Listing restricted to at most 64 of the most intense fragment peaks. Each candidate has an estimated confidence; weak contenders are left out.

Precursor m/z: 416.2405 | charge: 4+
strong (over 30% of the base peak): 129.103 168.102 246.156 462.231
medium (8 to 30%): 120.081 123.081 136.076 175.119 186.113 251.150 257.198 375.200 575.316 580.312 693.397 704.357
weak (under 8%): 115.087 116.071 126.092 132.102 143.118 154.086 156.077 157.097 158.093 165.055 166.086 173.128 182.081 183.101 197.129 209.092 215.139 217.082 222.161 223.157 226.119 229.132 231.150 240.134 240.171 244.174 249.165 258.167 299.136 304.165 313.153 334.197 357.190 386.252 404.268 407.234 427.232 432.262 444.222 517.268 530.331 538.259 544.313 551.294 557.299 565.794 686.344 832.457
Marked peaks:
175.119  y1
246.156  y2
375.200  y3
462.231  y4
575.316  y5
704.357  y6
832.457  y7
517.268  y9++
565.794  y10++
257.198  b2
129.103  b2++
544.313  b9++
158.093  y1-NH3
229.132  y2-NH3
357.190  y3-H2O
444.222  y4-H2O
686.344  y6-H2O
240.171  b2-NH3
407.234  b7-NH3++
217.082  int SE
299.136  int PSN
404.268  int KKF
427.232  int PSNK
120.081  imm(F)
Interpretation: KKKFPSNKELSEAR
How sure: 0.98
Close rivals: none close
Modifications: none
Formula: C73H124N22O22
Monoisotopic mass: 1660.9261 Da
Precursor error: +4.1 ppm
Intensity explained: 51%
Bond coverage: 10 of 13
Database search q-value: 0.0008
Organism: Nitrospira moscoviensis
Neutral mass: 1660.933 Da
Cleavage: one end was not made by the enzyme
Residues the ladder does not order: K3-F4, S6-N7

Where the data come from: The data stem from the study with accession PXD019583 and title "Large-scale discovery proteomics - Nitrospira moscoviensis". This sample is of Nitrospira moscoviensis origin. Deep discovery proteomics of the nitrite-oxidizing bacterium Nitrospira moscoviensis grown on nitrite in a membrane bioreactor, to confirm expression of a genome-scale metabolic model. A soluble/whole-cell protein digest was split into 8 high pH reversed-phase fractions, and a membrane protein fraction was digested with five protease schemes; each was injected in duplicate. Sample details: strain: M-1; genome: NZ_CP011801.1; material: cells; medium: NOB mineral salts medium with nitrite; setting: membrane bioreactor, steady state; extract: membrane protein fraction (DDM solubilised). The enzyme used for digestion was chymotrypsin. Spectra from Q Exactive.